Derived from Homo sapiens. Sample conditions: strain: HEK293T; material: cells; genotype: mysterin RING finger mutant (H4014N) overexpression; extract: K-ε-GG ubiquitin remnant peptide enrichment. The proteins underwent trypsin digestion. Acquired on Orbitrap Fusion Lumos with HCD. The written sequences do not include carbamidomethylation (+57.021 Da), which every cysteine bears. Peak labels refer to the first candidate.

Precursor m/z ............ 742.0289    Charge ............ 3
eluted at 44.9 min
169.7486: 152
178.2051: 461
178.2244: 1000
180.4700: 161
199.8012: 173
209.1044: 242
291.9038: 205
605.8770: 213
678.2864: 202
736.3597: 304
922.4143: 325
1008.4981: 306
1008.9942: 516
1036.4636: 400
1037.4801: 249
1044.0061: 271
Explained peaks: 922.4143 = y7, 1036.4636 = y8 +N, 1008.4981 = y16++, 1044.0061 = y17++ +A, 209.1044 = b2 +HA, 736.3597 = precursor-NH3+++, 1008.9942 = y16++ isotope
Putative peptide: HAALSLSK[+114.0429]EHNPTQYEER (0.60)
Measured neutral mass: 2223.065 Da